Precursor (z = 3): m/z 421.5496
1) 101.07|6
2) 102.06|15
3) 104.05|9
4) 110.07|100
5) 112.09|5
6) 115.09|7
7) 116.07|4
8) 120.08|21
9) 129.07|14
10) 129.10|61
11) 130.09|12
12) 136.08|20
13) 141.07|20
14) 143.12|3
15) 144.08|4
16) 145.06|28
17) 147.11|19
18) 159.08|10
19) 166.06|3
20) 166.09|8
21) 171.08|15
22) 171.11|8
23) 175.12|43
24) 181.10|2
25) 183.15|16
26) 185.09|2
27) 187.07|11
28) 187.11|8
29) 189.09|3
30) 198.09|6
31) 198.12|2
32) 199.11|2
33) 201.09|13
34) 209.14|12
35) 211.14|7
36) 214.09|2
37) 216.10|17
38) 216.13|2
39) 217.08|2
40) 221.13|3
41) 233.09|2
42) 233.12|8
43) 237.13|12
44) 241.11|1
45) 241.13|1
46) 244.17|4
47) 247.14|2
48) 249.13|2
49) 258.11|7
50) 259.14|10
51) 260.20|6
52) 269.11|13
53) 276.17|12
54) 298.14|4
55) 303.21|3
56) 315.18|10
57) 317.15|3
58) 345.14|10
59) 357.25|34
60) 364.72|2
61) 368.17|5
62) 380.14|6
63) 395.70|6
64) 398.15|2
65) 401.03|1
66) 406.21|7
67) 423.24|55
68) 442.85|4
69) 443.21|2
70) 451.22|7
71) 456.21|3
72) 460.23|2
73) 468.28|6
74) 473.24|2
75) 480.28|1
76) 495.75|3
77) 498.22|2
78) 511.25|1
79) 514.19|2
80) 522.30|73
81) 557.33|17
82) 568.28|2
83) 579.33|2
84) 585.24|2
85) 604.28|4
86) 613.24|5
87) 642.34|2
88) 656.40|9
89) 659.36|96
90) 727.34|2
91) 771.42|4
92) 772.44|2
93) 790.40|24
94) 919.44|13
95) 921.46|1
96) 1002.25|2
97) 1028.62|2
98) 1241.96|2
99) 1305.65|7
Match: KSGAEMHVFTR (confidence 0.99)
Modifications: none
Chemical formula: C54H87N17O16S
Monoisotopic mass: 1261.6237 Da
Precursor mass error: +2.6 ppm
Intensity explained: 63%
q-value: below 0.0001
Protein match: NAD(P)-dependent oxidoreductase (ykwC, A0A0B7GUF0)
Observed mass: 1261.627 Da
Matched peaks: {"101.07": "internal-GA-CO", "102.06": "imm(E)", "104.05": "imm(M)", "110.07": "imm(H)", "112.09": "imm(R-NH3)", "120.08": "imm(F)", "129.07": "internal-GA", "145.06": "internal-SG", "175.12": "y1", "198.09": "internal-SGA-H2O", "198.12": "b2-H2O", "199.11": "b2-NH3", "201.09": "internal-AE", "209.14": "internal-HV-CO", "216.10": "internal-SGA", "216.13": "b2", "221.13": "internal-FT-CO", "237.13": "internal-HV", "247.14": "internal-VF", "249.13": "internal-FT", "258.11": "internal-GAE", "259.14": "y2-NH3", "269.11": "internal-MH", "276.17": "y2", "345.14": "internal-SGAE", "368.17": "internal-MHV", "380.14": "internal-EMH-H2O", "395.70": "y6²⁺", "398.15": "internal-EMH", "406.21": "y3-NH3", "423.24": "y3", "451.22": "y7-H2O²⁺", "456.21": "b5-NH3", "460.23": "y7²⁺", "473.24": "b5", "495.75": "y8²⁺", "522.30": "y4", "604.28": "b6", "642.34": "y5-NH3", "659.36": "y5", "790.40": "y6", "919.44": "y7"}
Probably co-isolated: ADVAEPIK [z=2] - y1 147.11, b2 187.07, y2 260.20, y3 357.25, y5 557.33, y6 656.40, y7 771.42

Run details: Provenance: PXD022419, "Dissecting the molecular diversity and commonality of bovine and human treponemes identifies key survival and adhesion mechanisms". The sample: material: cell pellet. Proteins were subjected to digestion with trypsin. Source instrument: Q Exactive.